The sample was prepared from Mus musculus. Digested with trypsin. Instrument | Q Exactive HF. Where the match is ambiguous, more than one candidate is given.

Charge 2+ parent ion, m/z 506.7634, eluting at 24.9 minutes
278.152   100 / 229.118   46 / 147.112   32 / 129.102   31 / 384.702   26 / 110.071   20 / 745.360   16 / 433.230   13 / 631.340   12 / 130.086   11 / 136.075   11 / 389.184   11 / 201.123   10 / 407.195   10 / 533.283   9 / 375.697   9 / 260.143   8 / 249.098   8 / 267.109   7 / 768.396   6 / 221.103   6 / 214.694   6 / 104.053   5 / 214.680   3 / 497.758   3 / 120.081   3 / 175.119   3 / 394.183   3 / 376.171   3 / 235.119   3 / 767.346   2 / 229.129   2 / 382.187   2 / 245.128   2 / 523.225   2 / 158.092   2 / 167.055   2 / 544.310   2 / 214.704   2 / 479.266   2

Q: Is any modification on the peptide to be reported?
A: No modification to report.

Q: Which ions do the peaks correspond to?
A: 147.112 [y1]; 544.310 [y5]; 631.340 [y6]; 768.396 [y7]; 384.702 [y7^2]; 433.230 [y8^2]; 245.128 [b2]; 382.187 [b3]; 767.346 [b7]; 129.102 [y1-H2O]; 130.086 [y1-NH3]; 375.697 [y7-H2O^2]; 497.758 [precursor-H2O^2]; 110.071 [imm(H)]; 120.081 [imm(F)]

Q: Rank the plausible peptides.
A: FPHSSPNVK, confident

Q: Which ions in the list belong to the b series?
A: b2, b3 and b7.